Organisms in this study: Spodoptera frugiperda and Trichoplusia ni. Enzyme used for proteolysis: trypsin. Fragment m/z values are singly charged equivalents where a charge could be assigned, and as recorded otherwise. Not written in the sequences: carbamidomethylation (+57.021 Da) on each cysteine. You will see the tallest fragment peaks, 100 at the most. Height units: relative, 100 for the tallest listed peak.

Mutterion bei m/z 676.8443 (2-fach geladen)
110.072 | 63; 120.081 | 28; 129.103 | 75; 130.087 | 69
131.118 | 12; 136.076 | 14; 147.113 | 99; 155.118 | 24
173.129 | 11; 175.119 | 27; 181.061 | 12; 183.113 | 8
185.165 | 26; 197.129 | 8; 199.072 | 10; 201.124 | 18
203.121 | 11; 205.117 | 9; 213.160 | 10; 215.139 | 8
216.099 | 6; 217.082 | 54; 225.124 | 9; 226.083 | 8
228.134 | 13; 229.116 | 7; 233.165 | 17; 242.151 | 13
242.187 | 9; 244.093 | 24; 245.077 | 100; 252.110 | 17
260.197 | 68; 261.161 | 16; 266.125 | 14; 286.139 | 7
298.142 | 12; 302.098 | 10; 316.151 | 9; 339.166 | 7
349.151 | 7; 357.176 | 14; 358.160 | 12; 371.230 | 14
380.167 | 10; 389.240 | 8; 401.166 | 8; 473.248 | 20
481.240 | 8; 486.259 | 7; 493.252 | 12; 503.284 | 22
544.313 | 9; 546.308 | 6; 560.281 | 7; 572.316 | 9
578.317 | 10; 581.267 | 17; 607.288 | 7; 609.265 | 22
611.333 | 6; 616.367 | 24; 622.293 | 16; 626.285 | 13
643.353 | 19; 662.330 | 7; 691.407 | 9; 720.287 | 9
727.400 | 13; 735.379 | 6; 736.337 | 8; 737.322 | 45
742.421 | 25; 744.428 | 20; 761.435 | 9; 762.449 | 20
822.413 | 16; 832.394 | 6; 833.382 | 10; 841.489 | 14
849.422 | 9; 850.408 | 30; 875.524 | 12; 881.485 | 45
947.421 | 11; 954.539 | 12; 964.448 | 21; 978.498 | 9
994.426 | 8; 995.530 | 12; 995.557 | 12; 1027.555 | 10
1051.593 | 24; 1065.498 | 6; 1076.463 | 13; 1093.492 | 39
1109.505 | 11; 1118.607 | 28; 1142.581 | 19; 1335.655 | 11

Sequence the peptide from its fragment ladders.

The precursor sits at m/z 676.8443 with charge 2+, so the neutral mass is 1351.674 Da.

Take water plus a proton (19.018) as the start and read the y series from the C-terminus:
y1 147.113: +128.095 = K
y2 260.197: +113.084 = L/I
y3 389.240: +129.043 = E
y4 503.284: +114.044 = N
y5 616.367: +113.083 = L/I
y6 744.428: +128.061 = Q
y7 881.485: +137.057 = H
y8 995.530: +114.045 = N
MH+ exceeds the last y ion by 357.15, corresponding to a stretch of undetermined residues

b ladder, read from the N-terminal end, beginning with a proton (1.007):
b2 245.077: +244.070 = possibly D + E, or M(+15.99) + P (order not shown)
b3 358.160: +113.083 = L/I
b5 609.265: +251.105 = possibly H + N (order not shown)
b6 737.322: +128.057 = Q
b7 850.408: +113.086 = L/I
b8 964.448: +114.040 = N
b9 1093.492: +129.044 = E
Last b ion to MH+ minus water: 241.18 = possibly K + L/I (order not shown)

These steps get as far as (244.070 Da)LNHQLNELK, leaving the gaps open. Leu and Ile weigh the same, so both are written L.

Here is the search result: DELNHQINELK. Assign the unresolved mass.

DE accounts for the 244.070 gap (calc. 244.070).
Whole peptide: calculated 1351.673 Da, measured 1351.674.

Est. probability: 99%
Interpreted peaks: y1 = 147.113, y2 = 260.197, y3 = 389.240, y4 = 503.284, y5 = 616.367, y6 = 744.428, y7 = 881.485, y8 = 995.530, b2 = 245.077, b3 = 358.160, b5 = 609.265, b6 = 737.322, b7 = 850.408, b8 = 964.448, b9 = 1093.492, y1-H2O = 129.103, y1-NH3 = 130.087, y2-H2O = 242.187, y3-H2O = 371.230, y4-NH3 = 486.259, y6-NH3 = 727.400, y8-NH3 = 978.498, b7-H2O = 832.394, b7-NH3 = 833.382, b8-NH3 = 947.421, b9-NH3 = 1076.463, a2 = 217.082, a5 = 581.267, a7 = 822.413, a9 = 1065.498, int. NE-CO = 216.099, int. NE-H2O = 226.083, int. LN = 228.134, int. QI = 242.151, int. NE = 244.093, int. NH = 252.110, int. HQ = 266.125, int. ELN-H2O = 339.166, int. ELN = 357.176, int. NHQ = 380.167, int. LNHQ = 493.252, H immonium = 110.072